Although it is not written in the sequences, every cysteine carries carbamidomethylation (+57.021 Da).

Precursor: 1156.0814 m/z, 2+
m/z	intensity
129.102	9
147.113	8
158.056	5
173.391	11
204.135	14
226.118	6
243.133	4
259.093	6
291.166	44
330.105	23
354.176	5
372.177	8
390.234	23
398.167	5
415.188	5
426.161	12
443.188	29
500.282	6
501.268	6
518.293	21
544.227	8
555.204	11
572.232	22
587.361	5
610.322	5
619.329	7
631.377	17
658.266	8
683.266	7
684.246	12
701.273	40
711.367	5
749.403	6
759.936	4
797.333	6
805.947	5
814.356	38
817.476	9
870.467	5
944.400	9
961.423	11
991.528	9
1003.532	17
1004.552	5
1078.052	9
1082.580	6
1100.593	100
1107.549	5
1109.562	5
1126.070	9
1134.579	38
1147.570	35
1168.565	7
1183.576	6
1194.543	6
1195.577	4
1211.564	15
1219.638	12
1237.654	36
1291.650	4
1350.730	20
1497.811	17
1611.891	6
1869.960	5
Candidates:
- (+43.01)-NGDLEEIFLHPGESVIQVSGK (50%)
Peak identities: 147.11 y1, 204.14 y2, 291.17 y3, 390.23 y4, 518.29 y5, 631.38 y6, 817.48 y8, 1003.53 y10, 1100.59 y11, 1237.65 y12, 619.33 y12++, 1350.73 y13, 1497.81 y14, 749.40 y14++, 805.95 y15++, 870.47 y16++, 991.53 y18++, 158.06 b1, 330.11 b3, 443.19 b4, 572.23 b5, 701.27 b6, 814.36 b7, 961.42 b8, 1211.56 b10, 129.10 y1-H2O, 500.28 y5-H2O, 501.27 y5-NH3, 1082.58 y11-H2O, 1219.64 y12-H2O, 610.32 y12-H2O++, 426.16 b4-NH3, 555.20 b5-NH3, 683.27 b6-H2O, 684.25 b6-NH3, 797.33 b7-NH3, 944.40 b8-NH3, 1194.54 b10-NH3, 1183.58 a10, 1147.57 prec-NH3++, 243.13 int LE, 259.09 int EE, 372.18 int LEE

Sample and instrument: Conditions of this sample: organism: human gut microbiota; material: fecal microbes (stool). Proteins were cut into peptides with trypsin. Acquired on Orbitrap Fusion with HCD.